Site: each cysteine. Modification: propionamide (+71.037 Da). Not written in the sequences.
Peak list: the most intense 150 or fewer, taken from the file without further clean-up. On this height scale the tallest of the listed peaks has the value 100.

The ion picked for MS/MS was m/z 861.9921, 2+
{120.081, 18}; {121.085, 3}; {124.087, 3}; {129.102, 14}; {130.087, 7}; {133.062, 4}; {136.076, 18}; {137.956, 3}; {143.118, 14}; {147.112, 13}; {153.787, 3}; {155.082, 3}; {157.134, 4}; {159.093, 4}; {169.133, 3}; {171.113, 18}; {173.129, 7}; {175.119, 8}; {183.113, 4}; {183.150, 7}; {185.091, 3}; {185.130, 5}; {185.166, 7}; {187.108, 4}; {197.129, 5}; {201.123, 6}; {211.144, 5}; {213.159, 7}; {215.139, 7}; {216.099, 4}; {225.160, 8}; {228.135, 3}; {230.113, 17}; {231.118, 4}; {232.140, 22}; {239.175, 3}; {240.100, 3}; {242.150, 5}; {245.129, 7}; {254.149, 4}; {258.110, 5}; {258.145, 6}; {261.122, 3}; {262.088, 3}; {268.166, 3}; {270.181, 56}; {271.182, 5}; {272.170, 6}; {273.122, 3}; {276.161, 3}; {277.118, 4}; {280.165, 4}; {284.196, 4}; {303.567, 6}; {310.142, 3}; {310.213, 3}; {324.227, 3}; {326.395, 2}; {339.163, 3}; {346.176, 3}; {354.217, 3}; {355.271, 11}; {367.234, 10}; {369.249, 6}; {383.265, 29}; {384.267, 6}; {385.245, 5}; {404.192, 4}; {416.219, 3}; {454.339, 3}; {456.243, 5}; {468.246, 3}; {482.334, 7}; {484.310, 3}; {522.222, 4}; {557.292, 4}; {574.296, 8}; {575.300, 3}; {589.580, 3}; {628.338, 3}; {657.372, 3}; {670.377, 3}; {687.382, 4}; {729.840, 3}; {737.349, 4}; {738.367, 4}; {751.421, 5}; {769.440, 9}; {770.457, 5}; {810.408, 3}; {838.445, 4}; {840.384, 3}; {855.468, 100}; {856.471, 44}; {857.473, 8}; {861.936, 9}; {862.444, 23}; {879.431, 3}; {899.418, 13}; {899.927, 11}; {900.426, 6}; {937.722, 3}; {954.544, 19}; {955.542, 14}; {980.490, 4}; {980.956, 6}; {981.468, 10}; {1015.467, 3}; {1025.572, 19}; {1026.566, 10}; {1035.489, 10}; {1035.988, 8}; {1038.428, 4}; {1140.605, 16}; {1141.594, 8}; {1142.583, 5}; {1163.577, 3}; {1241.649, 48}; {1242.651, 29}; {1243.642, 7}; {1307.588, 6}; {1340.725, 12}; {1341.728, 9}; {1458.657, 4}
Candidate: GLVLVTDAVPALGLGN(+0.98)GR
Certainty: 98%
Molecular formula: C76H131N21O24; Explained intensity: 56%; From protein: N-acetylglucosamine-6-phosphate deacetylase (AMDHD2, A7MBC0); Location: 288-305; Observed mass: 1721.970 Da; Order taken from the database: G1-L2, P10-A11, G13-L14, G15-N16
Fragment matches: 143.118 a(2); 157.134 int. AL-CO; 169.133 int. VP-CO; 171.113 b(2); 173.129 int. VT-CO; 175.119 y(1); 183.113 int. VT-H2O; 185.130 int. AL; 185.166 int. LV-CO; 197.129 int. VP; 201.123 int. VT; 213.159 int. LV; 228.135 int. GLG; 232.140 y(2); 242.150 int. ALG; 268.166 int. AVP; 270.181 b(3); 271.182 b(3) 13C; 284.196 int. LGL; 355.271 a(4); 383.265 b(4); 384.267 b(4) 13C; 404.192 y(4); 454.339 a(5); 482.334 b(5); 574.296 y(6); 575.300 y(6) 13C; 687.382 y(7); 769.440 b(8); 838.445 y(9)-NH3; 855.468 y(9); 856.471 y(9) 13C; 857.473 y(9) 13C2; 954.544 y(10); 955.542 y(10) 13C; 1025.572 y(11); 1140.605 y(12); 1241.649 y(13); 1242.651 y(13) 13C; 1340.725 y(14); 1341.728 y(14) 13C

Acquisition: In terms of species, the sample is from Bos taurus. The sample: strain: German Holstein; material: kidney cortex and medulla; medium: total mixed ration, 15% crude protein. Cleaved with trypsin. Instrument | Q Exactive HF.